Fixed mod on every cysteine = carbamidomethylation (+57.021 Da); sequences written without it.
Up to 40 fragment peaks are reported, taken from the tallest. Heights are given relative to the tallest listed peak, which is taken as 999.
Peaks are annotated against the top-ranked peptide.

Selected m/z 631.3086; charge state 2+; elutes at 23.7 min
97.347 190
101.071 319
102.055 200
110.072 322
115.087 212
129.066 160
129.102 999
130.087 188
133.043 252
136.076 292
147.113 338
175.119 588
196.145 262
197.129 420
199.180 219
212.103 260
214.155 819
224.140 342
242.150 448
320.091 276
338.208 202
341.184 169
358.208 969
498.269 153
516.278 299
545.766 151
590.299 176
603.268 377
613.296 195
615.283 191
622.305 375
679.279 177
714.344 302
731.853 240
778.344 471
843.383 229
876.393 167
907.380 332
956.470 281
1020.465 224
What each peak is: 147.11 = y1, 358.21 = y3, 516.28 = y5, 778.34 = y7, 907.38 = y8, 1020.47 = y9, 242.15 = b2, 129.10 = y1-H2O, 130.09 = y1-NH3, 341.18 = y3-NH3, 498.27 = y5-H2O, 714.34 = y7-CH4SO, 843.38 = y8-CH4SO, 956.47 = y9-CH4SO, 224.14 = b2-H2O, 338.21 = b3-NH3, 613.30 = b5-H2O, 101.07 = a1, 214.16 = a2, 622.31 = prec-H2O(2+), 212.10 = PN internal, 320.09 = M(+15.99)DG internal, 102.06 = Imm-E
ID: QLIEM(+15.99)DGTPNK (confidence 99%)
Elemental formula: C52H88N14O20S; Calculated monoisotopic mass: 1260.6020 Da; Intensity explained: 66%; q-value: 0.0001; Neutral mass: 1260.603 Da; Residues whose order the peaks leave open: Q1-L2, M5-D6, G7-T8, P9-N10

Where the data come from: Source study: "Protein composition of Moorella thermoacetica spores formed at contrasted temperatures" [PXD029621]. Sample organism: Moorella thermoacetica ATCC 39073. Sample conditions: strain: ATCC 39073; material: spores; treatment: sporulation at 55 °C; medium: meat liver agar; extract: total spore protein extract. The protease here was trypsin. Run on Exactive Plus, fragmented with HCD.